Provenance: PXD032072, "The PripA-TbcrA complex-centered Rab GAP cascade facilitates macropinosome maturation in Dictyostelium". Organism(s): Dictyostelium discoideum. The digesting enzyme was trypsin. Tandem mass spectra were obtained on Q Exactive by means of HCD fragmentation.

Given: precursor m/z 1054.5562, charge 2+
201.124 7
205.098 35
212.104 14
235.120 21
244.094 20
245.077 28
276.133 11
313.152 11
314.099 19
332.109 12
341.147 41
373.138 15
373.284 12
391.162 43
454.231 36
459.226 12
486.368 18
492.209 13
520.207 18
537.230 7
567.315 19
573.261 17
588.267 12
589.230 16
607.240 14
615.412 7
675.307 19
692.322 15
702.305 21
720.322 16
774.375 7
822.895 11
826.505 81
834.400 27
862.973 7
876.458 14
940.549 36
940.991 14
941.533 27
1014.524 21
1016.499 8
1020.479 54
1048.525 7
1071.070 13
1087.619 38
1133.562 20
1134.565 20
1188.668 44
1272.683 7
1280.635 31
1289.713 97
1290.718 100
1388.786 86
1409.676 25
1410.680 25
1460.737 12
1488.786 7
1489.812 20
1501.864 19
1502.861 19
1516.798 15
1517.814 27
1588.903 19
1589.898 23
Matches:
  FGADESIVTTFNPNELLLK (very strong, 99%)
Molecular formula: C96H150N22O31 | Calculated monoisotopic mass: 2107.0837 Da | Precursor mass error: +6.7 ppm | Matched intensity: 66% | Bonds covered: 14 of 18 | Stretches of unproven order: F1-G2, P13-N14, L17-K19
Identified fragments:
201.124 7 int. SI
205.098 35 b2
212.104 14 int. NP
235.120 21 none
244.094 20 int. NE
245.077 28 int. DE
276.133 11 b3
313.152 11 none
314.099 19 int. DES-H2O
332.109 12 int. DES
341.147 41 int. PNE
373.138 15 int. GADE
373.284 12 y3
391.162 43 b4
454.231 36 int. PNEL
459.226 12 none
486.368 18 y4
492.209 13 a5
520.207 18 b5
537.230 7 none
567.315 19 int. PNELL
573.261 17 none
588.267 12 none
589.230 16 b6-H2O
607.240 14 b6
615.412 7 y5
675.307 19 none
692.322 15 none
702.305 21 b7-H2O
720.322 16 b7
774.375 7 none
822.895 11 none
826.505 81 y7
834.400 27 none
862.973 7 none
876.458 14 none
940.549 36 y8
940.991 14 none
941.533 27 none
1014.524 21 none
1016.499 8 none
1020.479 54 none
1048.525 7 none
1071.070 13 none
1087.619 38 y9
1133.562 20 none
1134.565 20 none
1188.668 44 y10
1272.683 7 y11-NH3
1280.635 31 none
1289.713 97 y11
1290.718 100 y11+i
1388.786 86 y12
1409.676 25 none
1410.680 25 none
1460.737 12 none
1488.786 7 none
1489.812 20 none
1501.864 19 y13
1502.861 19 y13+i
1516.798 15 none
1517.814 27 none
1588.903 19 y14
1589.898 23 y14+i